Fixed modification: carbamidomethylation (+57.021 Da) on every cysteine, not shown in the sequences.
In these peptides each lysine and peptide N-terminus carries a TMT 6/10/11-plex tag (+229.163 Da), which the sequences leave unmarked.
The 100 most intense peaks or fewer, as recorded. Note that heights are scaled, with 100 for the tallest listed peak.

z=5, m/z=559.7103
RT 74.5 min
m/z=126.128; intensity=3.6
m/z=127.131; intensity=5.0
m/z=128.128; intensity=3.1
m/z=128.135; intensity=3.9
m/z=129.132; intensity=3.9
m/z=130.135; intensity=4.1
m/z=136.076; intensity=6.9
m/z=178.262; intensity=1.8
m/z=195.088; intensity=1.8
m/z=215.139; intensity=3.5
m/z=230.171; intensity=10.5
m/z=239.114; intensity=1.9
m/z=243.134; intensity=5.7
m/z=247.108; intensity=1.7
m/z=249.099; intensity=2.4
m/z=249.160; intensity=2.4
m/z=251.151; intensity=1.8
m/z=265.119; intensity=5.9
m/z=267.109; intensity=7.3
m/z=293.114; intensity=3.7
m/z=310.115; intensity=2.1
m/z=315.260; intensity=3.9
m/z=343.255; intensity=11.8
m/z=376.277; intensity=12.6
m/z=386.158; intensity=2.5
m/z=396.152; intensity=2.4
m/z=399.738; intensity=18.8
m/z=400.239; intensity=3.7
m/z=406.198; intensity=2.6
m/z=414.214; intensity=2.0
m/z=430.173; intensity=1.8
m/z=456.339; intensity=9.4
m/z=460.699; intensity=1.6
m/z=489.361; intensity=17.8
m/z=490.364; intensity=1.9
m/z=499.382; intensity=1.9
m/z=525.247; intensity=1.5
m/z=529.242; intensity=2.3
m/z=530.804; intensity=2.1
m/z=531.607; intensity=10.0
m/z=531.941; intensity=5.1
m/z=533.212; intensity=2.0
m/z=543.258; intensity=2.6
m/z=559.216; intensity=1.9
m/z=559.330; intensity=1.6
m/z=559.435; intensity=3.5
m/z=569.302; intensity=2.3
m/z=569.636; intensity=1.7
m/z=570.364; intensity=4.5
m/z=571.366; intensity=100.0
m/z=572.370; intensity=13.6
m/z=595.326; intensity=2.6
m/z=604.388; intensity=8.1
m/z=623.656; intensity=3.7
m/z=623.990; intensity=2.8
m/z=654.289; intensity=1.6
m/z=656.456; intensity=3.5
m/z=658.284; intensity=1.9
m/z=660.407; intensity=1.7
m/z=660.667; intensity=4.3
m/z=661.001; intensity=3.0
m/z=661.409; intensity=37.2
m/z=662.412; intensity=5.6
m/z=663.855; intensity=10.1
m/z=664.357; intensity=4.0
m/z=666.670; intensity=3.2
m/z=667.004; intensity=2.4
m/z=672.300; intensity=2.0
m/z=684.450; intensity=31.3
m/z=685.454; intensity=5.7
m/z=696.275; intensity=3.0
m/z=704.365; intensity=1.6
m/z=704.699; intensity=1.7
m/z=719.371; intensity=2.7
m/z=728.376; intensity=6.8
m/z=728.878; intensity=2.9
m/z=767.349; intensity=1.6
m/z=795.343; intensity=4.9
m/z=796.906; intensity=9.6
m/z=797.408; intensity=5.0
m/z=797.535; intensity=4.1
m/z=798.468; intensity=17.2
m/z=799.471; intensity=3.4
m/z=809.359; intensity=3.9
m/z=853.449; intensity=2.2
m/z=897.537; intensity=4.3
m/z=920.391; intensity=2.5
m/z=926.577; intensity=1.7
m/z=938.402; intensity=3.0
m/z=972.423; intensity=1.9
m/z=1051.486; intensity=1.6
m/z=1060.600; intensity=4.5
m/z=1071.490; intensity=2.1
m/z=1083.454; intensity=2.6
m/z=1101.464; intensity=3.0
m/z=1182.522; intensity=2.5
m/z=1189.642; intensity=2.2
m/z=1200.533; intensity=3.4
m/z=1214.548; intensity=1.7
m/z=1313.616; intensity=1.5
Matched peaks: 376.28 = y1 | 489.36 = y2 | 604.39 = y3 | 661.41 = y4 | 798.47 = y5 | 399.74 = y5(2+) | 897.54 = y6 | 1060.60 = y7 | 530.80 = y7(2+) | 1189.64 = y8 | 595.33 = y8(2+) | 663.86 = y9(2+) | 728.38 = y10(2+) | 796.91 = y11(2+) | 531.61 = y11(3+) | 853.45 = y12(2+) | 569.30 = y12(3+) | 623.66 = y13(3+) | 666.67 = y14(3+) | 704.37 = y15(3+) | 343.26 = b1 | 456.34 = b2 | 571.37 = b3 | 684.45 = b4 | 797.54 = b5 | 926.58 = b6 | 719.37 = y10-18(2+) | 315.26 = a1 | 656.46 = a4 | 195.09 = int(HG) | 215.14 = int(LE-28) | 239.11 = int(HE-28) | 243.13 = int(LE) | 249.10 = int(HE-18) | 251.15 = int(IH) | 265.12 = int(EY-28) | 267.11 = int(HE) | 293.11 = int(EY) | 310.12 = int(HGD) | 396.15 = int(EHE) | 406.20 = int(LEY) | 414.21 = int(YIH) | 430.17 = int(HEY) | 529.24 = int(HEYV) | 533.21 = int(HEHE) | 543.26 = int(EYIH) | 559.22 = int(EHEY) | 136.08 = imm Y | 230.17 = tag ion | 126.13 = reporter ion | 127.13 = reporter ion | 128.13 = reporter ion | 128.14 = reporter ion | 129.13 = reporter ion | 130.14 = reporter ion | 400.24 = y5(2+)+i | 490.36 = y2+i | 531.94 = y11(3+)+i | 569.64 = y12(3+)+i | 572.37 = b3+i | 623.99 = y13(3+)+i | 662.41 = y4+i | 664.36 = y9(2+)+i | 667.00 = y14(3+)+i | 685.45 = b4+i | 704.70 = y15(3+)+i | 728.88 = y10(2+)+i | 797.41 = y11(2+)+i | 799.47 = y5+i
Best candidate: ILDILEYIHEHEYVHGDIK 0.99
Modified residues: only the fixed ones | Chemical formula: C124[13C]8H202N28[15N]2O36 | Precursor mass error: +1.6 ppm | Matched intensity: 87% | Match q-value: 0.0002 | Protein match: Serine/threonine-protein kinase VRK1 (Vrk1, A0A8C2M2U9) | Residues: 161-179 | Taxon: Cricetulus griseus | Order not shown by the fragments: none

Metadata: The material is from Cricetulus griseus. Conditions of this sample: tmt channels: CHO-K1-IgG cells, CHL-YN-IgG cells, lung tissue (triplicates); fraction: 12. Proteins were proteolysed with trypsin. Instrument = Orbitrap Fusion Lumos; fragmentation = HCD.